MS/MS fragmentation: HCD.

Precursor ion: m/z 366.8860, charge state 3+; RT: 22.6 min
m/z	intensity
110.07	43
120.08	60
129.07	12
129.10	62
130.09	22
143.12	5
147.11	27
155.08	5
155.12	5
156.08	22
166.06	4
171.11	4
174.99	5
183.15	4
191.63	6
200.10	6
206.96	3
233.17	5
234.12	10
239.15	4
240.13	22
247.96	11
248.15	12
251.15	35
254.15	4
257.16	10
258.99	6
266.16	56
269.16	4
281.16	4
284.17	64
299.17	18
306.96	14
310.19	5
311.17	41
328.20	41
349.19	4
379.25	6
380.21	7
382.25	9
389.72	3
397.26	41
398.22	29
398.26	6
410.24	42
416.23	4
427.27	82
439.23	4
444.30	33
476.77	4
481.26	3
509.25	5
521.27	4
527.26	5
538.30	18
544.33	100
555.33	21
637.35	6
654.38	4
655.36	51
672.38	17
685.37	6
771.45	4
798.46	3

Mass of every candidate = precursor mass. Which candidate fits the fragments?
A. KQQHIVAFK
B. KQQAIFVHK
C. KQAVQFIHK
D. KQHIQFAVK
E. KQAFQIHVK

C. Matched b and y ions stand at 3 for A, 4 for B, 11 for C, 3 for D and 5 for E.

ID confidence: 99%
Assignments:
- y1 +K, 147.11
- y2 +H, 284.17
- y3 +I, 397.26
- y4 +F, 544.33
- y5 +Q, 672.38
- y6 +V, 771.45
- b2 +KQ, 257.16
- b3 +A, 328.20
- b4 +V, 427.27
- b5 +Q, 555.33
- b8²⁺ +FIH, 476.77
- y1-H2O, 129.10
- y1-NH3, 130.09
- y2-H2O, 266.16
- y3-H2O, 379.25
- y5-NH3, 655.36
- b2-H2O, 239.15
- b2-NH3, 240.13
- b3-H2O, 310.19
- b3-NH3, 311.17
- b4-NH3, 410.24
- b5-NH3, 538.30
- b5-H2O²⁺, 269.16
- b6-NH3, 685.37
- b7-NH3, 798.46
- internal-AV-CO, 143.12
- internal-AV, 171.11
- internal-QA, 200.10
- internal-IH, 251.15
- internal-QAV, 299.17
- internal-FIH, 398.22
- imm. H, 110.07
- imm. F, 120.08